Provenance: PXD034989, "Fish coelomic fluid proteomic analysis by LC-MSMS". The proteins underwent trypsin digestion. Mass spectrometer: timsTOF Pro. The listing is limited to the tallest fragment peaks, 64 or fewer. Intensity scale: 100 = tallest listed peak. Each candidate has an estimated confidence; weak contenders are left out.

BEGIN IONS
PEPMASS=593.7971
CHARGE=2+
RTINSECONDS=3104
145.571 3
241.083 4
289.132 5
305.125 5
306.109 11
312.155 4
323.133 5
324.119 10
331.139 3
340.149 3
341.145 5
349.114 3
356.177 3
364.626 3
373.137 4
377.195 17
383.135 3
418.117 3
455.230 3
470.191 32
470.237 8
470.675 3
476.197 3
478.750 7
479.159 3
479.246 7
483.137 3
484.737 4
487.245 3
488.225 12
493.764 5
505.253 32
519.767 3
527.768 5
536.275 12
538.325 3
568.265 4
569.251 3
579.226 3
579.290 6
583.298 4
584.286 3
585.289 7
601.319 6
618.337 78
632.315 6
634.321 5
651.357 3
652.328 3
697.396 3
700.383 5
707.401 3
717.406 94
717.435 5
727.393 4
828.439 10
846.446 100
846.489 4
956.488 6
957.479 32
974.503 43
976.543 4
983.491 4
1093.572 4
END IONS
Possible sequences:
1. DPQEVLQAMR (99%)
Modified residues: none
Calculated monoisotopic mass: 1185.5812 Da
Backbone bonds with an ion: 7 of 9
What each peak is:
m/z 377.195: y_3+
m/z 505.253: y_4+
m/z 618.337: y_5+
m/z 717.406: y_6+
m/z 846.446: y_7+
m/z 974.503: y_8+
m/z 536.275: y_9++
m/z 341.145: b_3+
m/z 470.191: b_4+
m/z 569.251: b_5+
m/z 289.132: y_2-NH3+
m/z 487.245: y_4-H2O+
m/z 488.225: y_4-NH3+
m/z 601.319: y_5-NH3+
m/z 700.383: y_6-NH3+
m/z 828.439: y_7-H2O+
m/z 956.488: y_8-H2O+
m/z 957.479: y_8-NH3+
m/z 478.750: y_8-H2O++
m/z 479.246: y_8-NH3++
m/z 527.768: y_9-NH3++
m/z 323.133: b_3-H2O+
m/z 324.119: b_3-NH3+
m/z 585.289: p-NH3++